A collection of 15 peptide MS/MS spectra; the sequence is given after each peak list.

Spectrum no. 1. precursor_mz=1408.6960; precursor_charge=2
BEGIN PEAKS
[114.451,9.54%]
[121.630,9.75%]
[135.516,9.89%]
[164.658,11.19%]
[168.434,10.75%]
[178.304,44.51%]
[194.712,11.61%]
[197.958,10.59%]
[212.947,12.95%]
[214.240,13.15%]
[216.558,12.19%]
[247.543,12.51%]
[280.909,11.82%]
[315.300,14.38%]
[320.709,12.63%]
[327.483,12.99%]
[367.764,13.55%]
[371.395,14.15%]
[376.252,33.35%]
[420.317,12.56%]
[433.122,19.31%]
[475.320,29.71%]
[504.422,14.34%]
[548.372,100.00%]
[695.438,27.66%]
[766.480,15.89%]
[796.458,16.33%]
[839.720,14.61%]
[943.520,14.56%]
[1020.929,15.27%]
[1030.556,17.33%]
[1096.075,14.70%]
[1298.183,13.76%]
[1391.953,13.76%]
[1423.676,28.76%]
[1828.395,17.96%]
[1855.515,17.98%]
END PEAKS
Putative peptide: [+304.2071]-AVSSFFSGSC[+45.9877]VPC[+45.9877]ADPVAFPK[+304.2071]
Confidence in the match: probable
Lower-ranked matches: none close
Annotated peaks:
mz,ion
548.37,y2
376.25,b1
475.32,b2
695.44,y3
433.12,internal-PC[+45.9877]AD
1030.56,b7
796.46,b5
766.48,y4
943.52,b6

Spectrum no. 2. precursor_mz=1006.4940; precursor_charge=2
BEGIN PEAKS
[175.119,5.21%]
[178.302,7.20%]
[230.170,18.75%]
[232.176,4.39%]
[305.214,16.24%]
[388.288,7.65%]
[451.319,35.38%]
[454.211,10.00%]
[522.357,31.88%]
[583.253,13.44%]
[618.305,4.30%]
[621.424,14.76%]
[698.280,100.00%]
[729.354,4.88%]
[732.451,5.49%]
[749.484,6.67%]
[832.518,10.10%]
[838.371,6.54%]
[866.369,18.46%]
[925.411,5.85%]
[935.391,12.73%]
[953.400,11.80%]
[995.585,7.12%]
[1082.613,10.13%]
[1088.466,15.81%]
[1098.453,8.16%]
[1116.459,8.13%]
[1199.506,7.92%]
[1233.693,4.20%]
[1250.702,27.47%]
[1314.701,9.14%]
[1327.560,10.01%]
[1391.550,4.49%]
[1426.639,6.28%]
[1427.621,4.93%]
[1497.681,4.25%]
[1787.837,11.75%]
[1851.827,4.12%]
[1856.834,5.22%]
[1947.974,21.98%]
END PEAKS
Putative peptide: [+304.2071]-C[+45.9877]EDPASYM[+15.9949]QVAK[+304.2071]
Confidence in the match: probable
Lower-ranked matches: none close
Protein: Proton-coupled zinc antiporter SLC30A1 (Slc30a1, Q60738)
Annotated peaks:
mz,ion
698.28,b3
451.32,y1
522.36,y2
1250.70,y9-CH4SO
866.37,b5
305.21,intact tag
1088.47,a7
621.42,y3
583.25,b2
935.39,b6-H2O
953.40,b6
1082.61,y7-CH4SO
832.52,y5-CH4SO
1327.56,b9-CH4SO
454.21,b1
1314.70,y9
1098.45,b7-H2O
1116.46,b7
1199.51,b8-CH4SO
995.59,y6-CH4SO
749.48,y4
838.37,a5
925.41,a6
732.45,y4-NH3
1391.55,b9

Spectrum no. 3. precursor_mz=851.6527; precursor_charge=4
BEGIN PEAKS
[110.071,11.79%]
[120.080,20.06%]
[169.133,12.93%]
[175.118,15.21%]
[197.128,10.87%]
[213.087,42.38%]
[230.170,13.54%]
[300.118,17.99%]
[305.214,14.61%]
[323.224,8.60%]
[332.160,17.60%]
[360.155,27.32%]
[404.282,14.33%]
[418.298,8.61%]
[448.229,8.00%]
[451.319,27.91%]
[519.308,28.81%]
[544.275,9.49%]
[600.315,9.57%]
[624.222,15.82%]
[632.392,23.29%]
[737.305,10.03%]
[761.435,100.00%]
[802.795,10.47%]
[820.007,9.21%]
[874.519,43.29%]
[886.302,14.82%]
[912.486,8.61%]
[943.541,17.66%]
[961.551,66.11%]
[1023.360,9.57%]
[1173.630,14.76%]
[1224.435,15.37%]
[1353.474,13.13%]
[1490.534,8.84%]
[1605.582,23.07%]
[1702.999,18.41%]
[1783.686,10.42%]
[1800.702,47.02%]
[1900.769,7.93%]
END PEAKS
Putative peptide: [+304.2071]-VDLEISPDFLAVPVGGHENSHC[+45.9877]IC[+45.9877]GNER
Confidence in the match: probable
Lower-ranked matches: none close
Protein: Pregnancy zone protein (Pzp, Q61838)
Annotated peaks:
mz,ion
761.44,b4
961.55,b6
1800.70,y16
874.52,b5
213.09,internal-PD
519.31,b2
360.16,y6-H2O++
632.39,b3
120.08,Imm-F
300.12,internal-SPD
943.54,b6-H2O
624.22,y5
1224.44,y10
175.12,y1
886.30,y7
1173.63,b8
305.21,intact tag
404.28,b1
1353.47,y11
169.13,internal-VP-CO
110.07,Imm-H
197.13,internal-VP
802.80,y14++
1783.69,y16-NH3
737.31,y6
1023.36,y8
544.28,internal-PDFLA
1490.53,y12
448.23,internal-PVGGH

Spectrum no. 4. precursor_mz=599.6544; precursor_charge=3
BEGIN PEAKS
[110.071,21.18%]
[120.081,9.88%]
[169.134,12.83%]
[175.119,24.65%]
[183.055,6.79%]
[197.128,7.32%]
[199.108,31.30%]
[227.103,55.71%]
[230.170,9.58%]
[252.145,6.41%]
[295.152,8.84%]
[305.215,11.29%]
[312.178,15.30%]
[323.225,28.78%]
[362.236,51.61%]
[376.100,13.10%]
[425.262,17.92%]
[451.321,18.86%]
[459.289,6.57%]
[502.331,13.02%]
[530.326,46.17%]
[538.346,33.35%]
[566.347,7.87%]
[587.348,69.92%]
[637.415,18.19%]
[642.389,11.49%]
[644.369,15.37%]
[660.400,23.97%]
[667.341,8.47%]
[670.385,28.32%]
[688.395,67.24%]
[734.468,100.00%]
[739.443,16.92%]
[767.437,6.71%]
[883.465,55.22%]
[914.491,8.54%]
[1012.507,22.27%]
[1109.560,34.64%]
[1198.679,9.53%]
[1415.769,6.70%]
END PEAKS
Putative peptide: [+304.2071]-GPAGTPEC[+45.9877]PVLIHR
Confidence in the match: probable
Lower-ranked matches: none close
Protein: Threonine--tRNA ligase, mitochondrial (Tars2, Q3UQ84)
Annotated peaks:
mz,ion
734.47,y6
587.35,b4
688.40,b5
227.10,internal-PE
883.47,y7
362.24,b1
530.33,b3
1109.56,y9
538.35,y4
199.11,internal-TP
670.39,b5-H2O
175.12,y1
660.40,a5
1012.51,y8
110.07,Imm-H
637.42,y5
425.26,y3
312.18,y2
376.10,internal-PEC[+45.9877]
502.33,a3
169.13,internal-PV-CO
305.22,intact tag
295.15,y2-NH3
914.49,b7
197.13,internal-PV
767.44,b6-H2O
459.29,b2

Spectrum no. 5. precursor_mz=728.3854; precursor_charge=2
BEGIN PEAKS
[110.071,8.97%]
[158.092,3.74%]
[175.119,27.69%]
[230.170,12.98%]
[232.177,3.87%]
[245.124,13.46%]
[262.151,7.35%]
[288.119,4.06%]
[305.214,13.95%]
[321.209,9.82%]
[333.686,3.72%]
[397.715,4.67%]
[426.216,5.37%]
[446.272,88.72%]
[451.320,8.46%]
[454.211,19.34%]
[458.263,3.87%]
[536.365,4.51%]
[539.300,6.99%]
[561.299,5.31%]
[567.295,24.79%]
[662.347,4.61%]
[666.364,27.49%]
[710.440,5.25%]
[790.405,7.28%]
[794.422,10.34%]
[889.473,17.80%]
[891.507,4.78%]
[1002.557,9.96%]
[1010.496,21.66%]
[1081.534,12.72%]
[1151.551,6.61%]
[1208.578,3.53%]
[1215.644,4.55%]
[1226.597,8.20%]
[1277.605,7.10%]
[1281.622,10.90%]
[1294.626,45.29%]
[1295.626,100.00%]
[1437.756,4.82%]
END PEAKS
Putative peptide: [+304.2071]-C[+45.9877]IVQTDAISR
Confidence in the match: probable
Lower-ranked matches: none close
Protein: von Willebrand factor (Vwf, Q8CIZ8)
Annotated peaks:
mz,ion
446.27,y4
175.12,y1
666.36,b3
567.30,b2
1010.50,b6
454.21,b1
889.47,y8
305.21,intact tag
245.12,y2-NH3
1081.53,b7
794.42,b4
1002.56,y9
262.15,y2
790.41,y7
539.30,a2
426.22,a1
561.30,y5
662.35,y6
288.12,internal-TDA
158.09,y1-NH3

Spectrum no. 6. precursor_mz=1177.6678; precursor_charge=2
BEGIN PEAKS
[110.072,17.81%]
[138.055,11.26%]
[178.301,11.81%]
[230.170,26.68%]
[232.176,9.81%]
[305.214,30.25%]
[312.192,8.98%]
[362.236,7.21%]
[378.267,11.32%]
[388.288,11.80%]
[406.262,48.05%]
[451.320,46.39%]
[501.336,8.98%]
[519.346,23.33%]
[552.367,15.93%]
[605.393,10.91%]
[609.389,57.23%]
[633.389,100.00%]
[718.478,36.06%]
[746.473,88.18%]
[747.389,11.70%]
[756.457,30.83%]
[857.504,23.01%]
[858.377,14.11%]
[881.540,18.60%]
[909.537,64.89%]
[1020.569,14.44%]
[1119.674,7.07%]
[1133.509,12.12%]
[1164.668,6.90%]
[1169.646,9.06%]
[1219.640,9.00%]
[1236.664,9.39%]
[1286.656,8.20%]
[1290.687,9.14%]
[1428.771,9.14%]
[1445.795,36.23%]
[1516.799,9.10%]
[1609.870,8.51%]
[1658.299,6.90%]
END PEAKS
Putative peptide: [TMTpro]-TINLYPLTNYTFGTK[TMTpro]
Confidence in the match: secure
Lower-ranked matches: none close
Formula: C98[13C]14H174N20[15N]4O30
Precursor error: +1.3 ppm
Explained intensity: 77%
Protein: Cleavage and polyadenylation specificity factor subunit 5 (Nudt21, Q9CQF3)
Annotated peaks:
mz,ion
633.39,b3
746.47,b4
909.54,b5
609.39,y3
406.26,b1
451.32,y1
1445.80,y10
718.48,a4
756.46,y4
305.21,intact tag
519.35,b2
857.50,y5
881.54,a5
552.37,y2
1020.57,y6
378.27,a1
605.39,a3
1428.77,y10-NH3
312.19,internal-PLT
501.34,b2-H2O
1119.67,b7

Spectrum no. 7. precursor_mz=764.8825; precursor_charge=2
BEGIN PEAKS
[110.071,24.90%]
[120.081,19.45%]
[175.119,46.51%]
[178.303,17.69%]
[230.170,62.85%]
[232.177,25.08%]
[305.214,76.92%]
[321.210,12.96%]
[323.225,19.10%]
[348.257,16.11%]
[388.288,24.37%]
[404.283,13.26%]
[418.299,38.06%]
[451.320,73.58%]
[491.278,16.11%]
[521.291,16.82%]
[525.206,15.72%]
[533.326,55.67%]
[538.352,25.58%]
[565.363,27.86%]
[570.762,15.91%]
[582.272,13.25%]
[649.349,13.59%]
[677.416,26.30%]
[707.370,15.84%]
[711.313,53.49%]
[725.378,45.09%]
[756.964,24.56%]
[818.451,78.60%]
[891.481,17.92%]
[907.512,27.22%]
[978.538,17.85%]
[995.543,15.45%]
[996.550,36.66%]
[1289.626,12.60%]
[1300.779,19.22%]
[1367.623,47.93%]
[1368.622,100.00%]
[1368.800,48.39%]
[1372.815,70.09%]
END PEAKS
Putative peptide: [+304.2071]-C[+45.9877]QEPFNALTR
Confidence in the match: probable
Lower-ranked matches: none close
Protein: FYVE, RhoGEF and PH domain-containing protein 2 (Fgd2, Q8BY35)
Annotated peaks:
mz,ion
818.45,y7
305.21,intact tag
711.31,b3
175.12,y1
120.08,Imm-F
582.27,b2

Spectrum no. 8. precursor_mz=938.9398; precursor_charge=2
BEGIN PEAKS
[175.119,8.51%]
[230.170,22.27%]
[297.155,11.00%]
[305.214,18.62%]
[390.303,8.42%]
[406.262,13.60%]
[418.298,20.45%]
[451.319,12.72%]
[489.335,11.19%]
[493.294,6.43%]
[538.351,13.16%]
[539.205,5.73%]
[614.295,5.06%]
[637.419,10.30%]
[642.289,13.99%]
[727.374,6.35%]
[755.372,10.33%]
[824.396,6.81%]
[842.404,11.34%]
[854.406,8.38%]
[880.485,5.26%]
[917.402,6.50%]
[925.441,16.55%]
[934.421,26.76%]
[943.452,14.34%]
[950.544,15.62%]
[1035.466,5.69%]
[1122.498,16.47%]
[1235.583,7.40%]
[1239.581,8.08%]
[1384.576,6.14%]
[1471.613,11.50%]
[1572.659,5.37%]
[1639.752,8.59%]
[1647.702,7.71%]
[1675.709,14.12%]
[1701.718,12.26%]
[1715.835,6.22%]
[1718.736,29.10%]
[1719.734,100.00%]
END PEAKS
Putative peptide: [+304.2071]-TSC[+45.9877]ISTPAQVTC[+45.9877]NR
Confidence in the match: probable
Lower-ranked matches: none close
Protein: Keratin-associated protein (Krtap11-1, E9Q2E9)
Annotated peaks:
mz,ion
934.42,y8
305.21,intact tag
925.44,b6-H2O
1122.50,y10
943.45,b6
642.29,b3
406.26,b1
1471.61,y13
842.40,b5
297.16,internal-PAQ
755.37,b4
175.12,y1
1235.58,y11
824.40,b5-H2O
917.40,y8-NH3
493.29,b2
727.37,a4
1384.58,y12
539.21,y4
1035.47,y9
614.30,a3

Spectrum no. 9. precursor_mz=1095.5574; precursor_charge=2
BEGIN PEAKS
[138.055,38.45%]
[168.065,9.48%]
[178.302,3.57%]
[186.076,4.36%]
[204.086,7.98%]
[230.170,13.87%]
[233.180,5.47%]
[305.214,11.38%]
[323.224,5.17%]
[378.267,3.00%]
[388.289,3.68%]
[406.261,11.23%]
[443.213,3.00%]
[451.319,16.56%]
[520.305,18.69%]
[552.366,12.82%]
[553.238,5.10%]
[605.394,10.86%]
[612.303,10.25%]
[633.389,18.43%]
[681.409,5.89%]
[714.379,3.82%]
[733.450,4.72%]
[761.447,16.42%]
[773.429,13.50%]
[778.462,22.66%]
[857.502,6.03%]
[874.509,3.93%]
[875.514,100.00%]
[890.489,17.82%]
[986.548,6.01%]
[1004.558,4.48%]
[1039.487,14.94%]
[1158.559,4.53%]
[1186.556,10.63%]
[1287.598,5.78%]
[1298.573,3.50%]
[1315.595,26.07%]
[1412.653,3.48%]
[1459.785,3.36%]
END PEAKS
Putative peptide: [+304.2071]-TNLQEC[+45.9877]FEPPETK[+304.2071]
Confidence in the match: probable
Lower-ranked matches: none close
Protein: Nesprin-2 (Syne2, Q6ZWQ0)
Annotated peaks:
mz,ion
875.51,y5
1315.60,b8
778.46,y4
520.31,b2
633.39,b3
890.49,b5
451.32,y1
761.45,b4
1039.49,b6
552.37,y2
305.21,intact tag
406.26,b1
605.39,a3
1186.56,b7
857.50,y5-H2O
986.55,y6-H2O
681.41,y3
1287.60,a8
733.45,a4
1158.56,a7
1004.56,y6
1298.57,b8-NH3
1412.65,b9
378.27,a1

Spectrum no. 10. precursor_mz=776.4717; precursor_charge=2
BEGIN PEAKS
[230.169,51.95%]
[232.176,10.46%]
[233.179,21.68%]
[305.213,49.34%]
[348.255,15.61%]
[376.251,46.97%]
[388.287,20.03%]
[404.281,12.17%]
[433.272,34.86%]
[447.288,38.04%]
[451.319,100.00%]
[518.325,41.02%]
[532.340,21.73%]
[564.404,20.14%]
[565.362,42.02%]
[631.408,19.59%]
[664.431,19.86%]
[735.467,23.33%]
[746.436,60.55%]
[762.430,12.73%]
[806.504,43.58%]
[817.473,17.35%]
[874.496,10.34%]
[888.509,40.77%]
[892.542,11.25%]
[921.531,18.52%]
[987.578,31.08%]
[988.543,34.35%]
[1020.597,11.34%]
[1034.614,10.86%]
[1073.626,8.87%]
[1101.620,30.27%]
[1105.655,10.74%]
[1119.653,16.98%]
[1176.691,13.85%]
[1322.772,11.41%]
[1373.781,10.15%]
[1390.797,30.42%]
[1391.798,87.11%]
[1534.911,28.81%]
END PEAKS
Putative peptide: [TMTpro]-AAALDAGNIK[TMTpro]
Confidence in the match: secure
Lower-ranked matches: none close
Formula: C56[13C]14H120N14[15N]4O20
Precursor error: +0.7 ppm
Explained intensity: 54%
Protein: Pre-mRNA-processing factor 40 homolog B (Prpf40b, Q80W14)
Annotated peaks:
mz,ion
451.32,y1
746.44,b5
305.21,intact tag
376.25,b1
806.50,y5
518.33,b3
447.29,b2
988.54,b8
1101.62,b9
735.47,y4
564.40,y2
631.41,b4
921.53,y6
817.47,b6
348.26,a1
1176.69,y9
1034.61,y7
1105.66,y8
874.50,b7
1073.63,a9

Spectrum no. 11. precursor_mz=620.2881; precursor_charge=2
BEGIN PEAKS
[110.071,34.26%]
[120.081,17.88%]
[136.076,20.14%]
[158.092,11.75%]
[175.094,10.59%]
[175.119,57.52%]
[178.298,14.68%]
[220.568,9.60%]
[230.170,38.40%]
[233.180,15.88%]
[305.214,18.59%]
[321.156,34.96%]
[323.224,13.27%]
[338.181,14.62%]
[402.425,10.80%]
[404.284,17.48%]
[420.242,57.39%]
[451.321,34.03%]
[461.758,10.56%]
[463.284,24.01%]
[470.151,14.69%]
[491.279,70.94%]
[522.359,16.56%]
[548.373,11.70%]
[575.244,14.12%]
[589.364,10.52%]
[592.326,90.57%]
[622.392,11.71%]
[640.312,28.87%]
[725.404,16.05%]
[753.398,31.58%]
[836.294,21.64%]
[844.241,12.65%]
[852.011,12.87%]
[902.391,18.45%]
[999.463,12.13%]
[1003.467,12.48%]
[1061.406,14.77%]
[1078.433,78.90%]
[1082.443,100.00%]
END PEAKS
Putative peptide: [+304.2071]-VC[+45.9877]SLC[+45.9877]YR
Confidence in the match: probable
Lower-ranked matches: none close
Protein: Pleckstrin homology domain-containing family F member 1 (Plekhf1, Q3TB82)
Annotated peaks:
mz,ion
175.12,y1
321.16,y2-NH3
753.40,b4
640.31,b3
836.29,y6
136.08,Imm-Y
305.21,intact tag
902.39,b5
404.28,b1
725.40,a4
470.15,y3-NH3
338.18,y2
158.09,y1-NH3

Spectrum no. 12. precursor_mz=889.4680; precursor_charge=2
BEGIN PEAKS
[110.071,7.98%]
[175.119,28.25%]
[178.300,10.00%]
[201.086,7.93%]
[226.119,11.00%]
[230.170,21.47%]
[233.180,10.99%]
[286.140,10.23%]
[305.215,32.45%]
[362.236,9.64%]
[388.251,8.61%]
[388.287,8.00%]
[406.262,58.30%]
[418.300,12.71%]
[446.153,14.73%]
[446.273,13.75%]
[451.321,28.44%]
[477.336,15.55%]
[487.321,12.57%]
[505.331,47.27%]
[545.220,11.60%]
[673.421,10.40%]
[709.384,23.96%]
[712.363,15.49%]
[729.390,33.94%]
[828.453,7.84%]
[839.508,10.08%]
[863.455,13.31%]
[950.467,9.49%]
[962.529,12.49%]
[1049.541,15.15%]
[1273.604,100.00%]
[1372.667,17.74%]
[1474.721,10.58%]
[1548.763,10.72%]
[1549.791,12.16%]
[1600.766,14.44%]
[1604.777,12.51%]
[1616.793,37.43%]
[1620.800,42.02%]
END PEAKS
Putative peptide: [+304.2071]-TVPAC[+45.9877]QVPQLSER
Confidence in the match: probable
Lower-ranked matches: none close
Protein: Ribonuclease P protein subunit p38 (Rpp38, Q80UU2)
Annotated peaks:
mz,ion
1273.60,y11
406.26,b1
505.33,b2
729.39,y6
305.22,intact tag
175.12,y1
1372.67,y12
477.34,a2
712.36,y6-NH3
1049.54,b7
446.15,internal-PAC[+45.9877]Q
487.32,b2-H2O
545.22,internal-PAC[+45.9877]QV
226.12,internal-PQ
673.42,b4
950.47,b6
828.45,y7

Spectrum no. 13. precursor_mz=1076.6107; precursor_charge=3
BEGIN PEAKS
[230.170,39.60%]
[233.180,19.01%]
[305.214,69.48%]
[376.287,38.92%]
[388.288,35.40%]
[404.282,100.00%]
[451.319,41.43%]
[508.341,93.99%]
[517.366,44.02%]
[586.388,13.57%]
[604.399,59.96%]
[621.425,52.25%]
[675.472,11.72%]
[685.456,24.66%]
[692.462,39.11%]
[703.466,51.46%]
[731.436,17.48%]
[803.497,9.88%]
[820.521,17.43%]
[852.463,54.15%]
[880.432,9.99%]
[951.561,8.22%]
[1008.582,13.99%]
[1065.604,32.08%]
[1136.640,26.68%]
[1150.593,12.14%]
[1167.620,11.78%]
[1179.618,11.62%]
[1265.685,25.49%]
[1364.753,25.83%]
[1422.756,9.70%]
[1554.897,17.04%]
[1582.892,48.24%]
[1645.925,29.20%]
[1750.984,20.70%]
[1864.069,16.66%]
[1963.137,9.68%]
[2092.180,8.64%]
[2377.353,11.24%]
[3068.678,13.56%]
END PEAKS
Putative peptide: [+304.2071]-VLSVC[+45.9877]PSNK[+304.2071]PAIVEAGGMQALGK[+304.2071]
Confidence in the match: probable
Lower-ranked matches: none close
Protein: Junction plakoglobin (Jup, Q02257)
Annotated peaks:
mz,ion
404.28,b1
508.34,y2
305.21,intact tag
604.40,b3
852.46,b5
621.43,y3
703.47,b4
1582.89,b9
517.37,b2
451.32,y1
692.46,y4
376.29,a1
1065.60,y8
1645.93,y14
1136.64,y9
1364.75,y11
1265.69,y10
685.46,b4-H2O
1750.98,b11
731.44,internal-PSNK[+304.2071]
820.52,y5
1554.90,a9
1864.07,b12
1008.58,y7
586.39,b3-H2O
1150.59,b8
675.47,a4
803.50,y5-NH3
1963.14,b13
2092.18,b14
951.56,y6

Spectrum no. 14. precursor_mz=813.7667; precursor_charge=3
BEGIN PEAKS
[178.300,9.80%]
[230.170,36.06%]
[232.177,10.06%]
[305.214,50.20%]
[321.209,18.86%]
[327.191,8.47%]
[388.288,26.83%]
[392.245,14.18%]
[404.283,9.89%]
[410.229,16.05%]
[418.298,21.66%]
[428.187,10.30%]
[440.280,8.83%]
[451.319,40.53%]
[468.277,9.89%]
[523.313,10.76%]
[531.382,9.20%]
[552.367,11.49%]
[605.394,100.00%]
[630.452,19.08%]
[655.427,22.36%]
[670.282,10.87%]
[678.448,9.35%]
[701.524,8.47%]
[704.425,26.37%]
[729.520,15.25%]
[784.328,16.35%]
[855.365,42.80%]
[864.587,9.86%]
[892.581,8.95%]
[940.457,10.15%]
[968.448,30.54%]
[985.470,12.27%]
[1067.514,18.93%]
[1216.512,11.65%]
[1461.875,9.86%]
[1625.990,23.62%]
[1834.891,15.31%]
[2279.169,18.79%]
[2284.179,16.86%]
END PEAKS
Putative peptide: [+304.2071]-SC[+45.9877]ENAIVC[+45.9877]WK[+304.2071]PGK[+304.2071]
Confidence in the match: probable
Lower-ranked matches: none close
Protein: Polycomb protein EED (Eed, Q921E6)
Annotated peaks:
mz,ion
605.39,y3
305.21,intact tag
855.37,b5
451.32,y1
968.45,b6
1067.51,b7
784.33,b4
1834.89,b10
392.25,b1
1216.51,b8
670.28,b3
940.46,a6

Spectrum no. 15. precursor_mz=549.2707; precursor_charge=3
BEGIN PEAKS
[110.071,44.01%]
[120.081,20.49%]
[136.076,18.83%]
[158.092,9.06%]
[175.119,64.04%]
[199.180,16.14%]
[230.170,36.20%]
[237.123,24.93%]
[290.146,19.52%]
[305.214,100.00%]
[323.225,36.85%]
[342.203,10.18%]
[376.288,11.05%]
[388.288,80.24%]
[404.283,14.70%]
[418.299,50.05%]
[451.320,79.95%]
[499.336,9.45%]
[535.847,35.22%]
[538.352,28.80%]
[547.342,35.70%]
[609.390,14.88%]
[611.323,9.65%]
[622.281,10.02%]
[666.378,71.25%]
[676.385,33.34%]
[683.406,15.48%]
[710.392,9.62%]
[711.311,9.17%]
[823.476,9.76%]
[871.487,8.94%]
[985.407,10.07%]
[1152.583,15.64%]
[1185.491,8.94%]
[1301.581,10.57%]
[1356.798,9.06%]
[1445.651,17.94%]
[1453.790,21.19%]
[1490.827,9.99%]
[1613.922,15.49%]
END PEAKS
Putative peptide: [+304.2071]-RAEC[+45.9877]LTQC[+45.9877]AVR
Confidence in the match: probable
Lower-ranked matches: none close
Protein: Prolyl 3-hydroxylase 3 (P3h3, Q8CG70)
Annotated peaks:
mz,ion
305.21,intact tag
175.12,y1
1152.58,b7
1301.58,b8
985.41,y8
622.28,y5
158.09,y1-NH3
1185.49,y10

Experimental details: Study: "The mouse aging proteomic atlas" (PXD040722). The specimen is from Mus musculus. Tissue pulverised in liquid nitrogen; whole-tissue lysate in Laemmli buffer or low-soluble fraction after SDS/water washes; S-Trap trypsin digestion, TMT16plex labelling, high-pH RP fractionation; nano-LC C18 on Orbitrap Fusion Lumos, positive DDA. Proteins were proteolysed with trypsin. Recorded on Orbitrap Fusion Lumos.